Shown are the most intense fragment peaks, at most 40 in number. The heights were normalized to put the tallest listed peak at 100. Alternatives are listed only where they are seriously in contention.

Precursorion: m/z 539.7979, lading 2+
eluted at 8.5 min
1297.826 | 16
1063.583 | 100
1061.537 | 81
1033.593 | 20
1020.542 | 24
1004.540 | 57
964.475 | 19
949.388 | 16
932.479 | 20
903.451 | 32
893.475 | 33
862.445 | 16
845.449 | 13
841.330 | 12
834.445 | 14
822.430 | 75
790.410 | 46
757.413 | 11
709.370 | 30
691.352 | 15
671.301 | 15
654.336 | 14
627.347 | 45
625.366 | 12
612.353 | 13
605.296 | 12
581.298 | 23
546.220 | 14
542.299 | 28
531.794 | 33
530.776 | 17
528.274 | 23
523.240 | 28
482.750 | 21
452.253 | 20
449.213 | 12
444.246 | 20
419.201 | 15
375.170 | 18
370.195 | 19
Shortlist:
1) K[Carbamidomethyl]ALQEYAAK, 75%
2) [Carbamidomethyl]-KALQEYAAK, 15%
Ions assigned, assuming the first: y7 at 822.430, b6 at 790.410, b5 at 627.347, y8 at 893.475, y5 at 581.298, y4 at 452.253, b8 at 932.479, y6-H2O at 691.352

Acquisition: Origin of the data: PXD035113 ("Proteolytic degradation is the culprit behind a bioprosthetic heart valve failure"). The sample was prepared from Homo sapiens. The proteins underwent trypsin digestion. The measurements were made on maXis.